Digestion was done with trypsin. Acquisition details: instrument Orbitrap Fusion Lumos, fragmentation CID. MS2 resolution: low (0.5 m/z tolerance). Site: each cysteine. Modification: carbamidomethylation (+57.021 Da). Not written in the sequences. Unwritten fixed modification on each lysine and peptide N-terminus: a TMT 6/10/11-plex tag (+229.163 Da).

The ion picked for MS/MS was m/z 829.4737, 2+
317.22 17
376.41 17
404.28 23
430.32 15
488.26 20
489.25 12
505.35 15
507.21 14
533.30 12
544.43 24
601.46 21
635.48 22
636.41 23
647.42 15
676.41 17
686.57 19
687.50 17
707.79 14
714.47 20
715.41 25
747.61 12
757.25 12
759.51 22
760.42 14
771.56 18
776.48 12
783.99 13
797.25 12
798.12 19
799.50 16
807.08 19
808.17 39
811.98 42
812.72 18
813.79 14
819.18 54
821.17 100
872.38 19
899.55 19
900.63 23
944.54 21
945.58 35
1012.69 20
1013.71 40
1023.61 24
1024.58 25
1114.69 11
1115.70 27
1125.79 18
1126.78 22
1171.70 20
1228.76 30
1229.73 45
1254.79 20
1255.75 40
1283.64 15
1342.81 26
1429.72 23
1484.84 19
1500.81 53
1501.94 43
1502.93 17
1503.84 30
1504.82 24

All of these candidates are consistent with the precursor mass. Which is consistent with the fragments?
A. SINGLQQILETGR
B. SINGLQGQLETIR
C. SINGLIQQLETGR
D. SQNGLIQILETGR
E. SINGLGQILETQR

SINGLGQILETQR, option E. b and y ions that find a matching peak: 8 for A, 10 for B, 8 for C, 1 for D and 16 for E.

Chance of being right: 99%
What each peak is: 404.28 y3 | 533.30 y4 | 759.51 y6 | 944.54 y8 | 1114.69 y10 | 1228.76 y11 | 317.22 b1 | 430.32 b2 | 544.43 b3 | 601.46 b4 | 714.47 b5 | 771.56 b6 | 899.55 b7 | 1012.69 b8 | 1125.79 b9 | 1254.79 b10 | 686.57 a5